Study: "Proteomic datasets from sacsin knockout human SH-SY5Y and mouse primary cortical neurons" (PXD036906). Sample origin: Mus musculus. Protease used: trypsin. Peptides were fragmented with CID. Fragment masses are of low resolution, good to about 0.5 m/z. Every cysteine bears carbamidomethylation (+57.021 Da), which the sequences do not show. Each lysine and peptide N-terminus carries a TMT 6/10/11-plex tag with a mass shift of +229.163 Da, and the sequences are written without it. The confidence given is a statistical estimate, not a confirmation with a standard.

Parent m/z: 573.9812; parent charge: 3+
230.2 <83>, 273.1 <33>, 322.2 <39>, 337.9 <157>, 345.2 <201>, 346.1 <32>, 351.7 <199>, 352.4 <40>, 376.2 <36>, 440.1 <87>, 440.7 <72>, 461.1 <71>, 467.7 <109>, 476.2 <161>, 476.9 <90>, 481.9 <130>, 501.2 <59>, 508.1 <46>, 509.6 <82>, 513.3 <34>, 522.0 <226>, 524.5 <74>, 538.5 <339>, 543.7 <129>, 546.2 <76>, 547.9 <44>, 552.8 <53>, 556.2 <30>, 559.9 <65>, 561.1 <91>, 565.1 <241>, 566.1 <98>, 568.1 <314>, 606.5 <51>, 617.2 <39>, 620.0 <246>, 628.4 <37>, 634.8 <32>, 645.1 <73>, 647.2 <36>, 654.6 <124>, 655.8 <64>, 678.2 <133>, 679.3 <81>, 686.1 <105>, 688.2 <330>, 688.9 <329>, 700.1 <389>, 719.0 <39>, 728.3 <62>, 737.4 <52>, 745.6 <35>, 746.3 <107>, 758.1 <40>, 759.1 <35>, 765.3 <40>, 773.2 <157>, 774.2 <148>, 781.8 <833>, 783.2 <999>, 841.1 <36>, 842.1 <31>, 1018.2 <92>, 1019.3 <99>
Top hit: DKPYLYCFR
Conf.: 99%
Modifications: only the fixed ones
Molecular formula: C75[13C]8H124N16[15N]2O19S
Calculated mass: 1718.9220 Da
Backbone bonds with an ion: 8 of 8
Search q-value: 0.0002
Neutral mass: 1718.922 Da
Residues whose order the peaks leave open: none
Matched peaks:
230.2 <83> n/a, 273.1 <33> n/a, 322.2 <39> y2, 337.9 <157> n/a, 345.2 <201> b1, 346.1 <32> n/a, 351.7 <199> b2(2+), 352.4 <40> n/a, 376.2 <36> n/a, 440.1 <87> n/a, 440.7 <72> n/a, 461.1 <71> y6(2+), 467.7 <109> n/a, 476.2 <161> n/a, 476.9 <90> n/a, 481.9 <130> b4(2+), 501.2 <59> n/a, 508.1 <46> n/a, 509.6 <82> y7(2+), 513.3 <34> n/a, 522.0 <226> n/a, 524.5 <74> n/a, 538.5 <339> b5(2+), 543.7 <129> n/a, 546.2 <76> n/a, 547.9 <44> n/a, 552.8 <53> n/a, 556.2 <30> n/a, 559.9 <65> n/a, 561.1 <91> n/a, 565.1 <241> n/a, 566.1 <98> n/a, 568.1 <314> p-18(3+), 606.5 <51> n/a, 617.2 <39> n/a, 620.0 <246> b6(2+), 628.4 <37> n/a, 634.8 <32> n/a, 645.1 <73> n/a, 647.2 <36> n/a, 654.6 <124> n/a, 655.8 <64> n/a, 678.2 <133> n/a, 679.3 <81> n/a, 686.1 <105> n/a, 688.2 <330> y8(2+), 688.9 <329> n/a, 700.1 <389> b7(2+), 719.0 <39> n/a, 728.3 <62> n/a, 737.4 <52> n/a, 745.6 <35> n/a, 746.3 <107> n/a, 758.1 <40> n/a, 759.1 <35> n/a, 765.3 <40> n/a, 773.2 <157> b8(2+), 774.2 <148> n/a, 781.8 <833> n/a, 783.2 <999> n/a, 841.1 <36> n/a, 842.1 <31> n/a, 1018.2 <92> n/a, 1019.3 <99> n/a